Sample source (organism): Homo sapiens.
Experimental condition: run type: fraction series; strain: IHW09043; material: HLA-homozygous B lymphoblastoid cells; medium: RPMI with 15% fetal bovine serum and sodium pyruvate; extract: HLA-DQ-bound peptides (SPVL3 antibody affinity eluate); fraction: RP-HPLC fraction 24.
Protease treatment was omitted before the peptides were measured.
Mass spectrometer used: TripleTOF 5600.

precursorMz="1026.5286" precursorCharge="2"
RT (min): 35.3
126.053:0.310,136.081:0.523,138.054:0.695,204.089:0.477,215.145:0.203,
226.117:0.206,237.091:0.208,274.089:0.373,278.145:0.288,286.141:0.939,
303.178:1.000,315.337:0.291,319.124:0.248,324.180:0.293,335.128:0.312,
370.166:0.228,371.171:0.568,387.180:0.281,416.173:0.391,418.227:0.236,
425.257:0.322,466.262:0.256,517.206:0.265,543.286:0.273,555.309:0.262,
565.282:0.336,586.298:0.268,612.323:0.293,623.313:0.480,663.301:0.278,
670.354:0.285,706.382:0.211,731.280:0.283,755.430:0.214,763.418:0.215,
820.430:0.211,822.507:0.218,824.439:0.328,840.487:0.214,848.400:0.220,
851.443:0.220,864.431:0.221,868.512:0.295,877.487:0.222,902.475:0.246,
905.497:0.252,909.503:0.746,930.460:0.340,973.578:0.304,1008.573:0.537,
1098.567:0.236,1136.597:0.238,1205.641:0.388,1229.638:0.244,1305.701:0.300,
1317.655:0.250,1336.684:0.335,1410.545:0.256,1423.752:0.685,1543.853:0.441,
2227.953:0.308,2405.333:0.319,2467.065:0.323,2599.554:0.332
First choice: DGLFPVSEAQVHLALGDQR
P(correct): 90%
Mods: none
Molecular formula: C90H142N26O29
Matched intensity: 25%
Bond coverage: 7 of 18
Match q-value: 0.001
From protein: Intercellular adhesion molecule 1 (ICAM1, P05362)
Location: 240-258
Measured neutral mass: 2051.043 Da
Ion assignments: 303.178 is y2 | 909.503 is y8 | 1008.573 is y9 | 1136.597 is y10 | 1336.684 is y12 | 1423.752 is y13 | 286.141 is b3 | 755.430 is y7-NH3 | 930.460 is b18-H2O++ | 416.173 is int(SEAQ)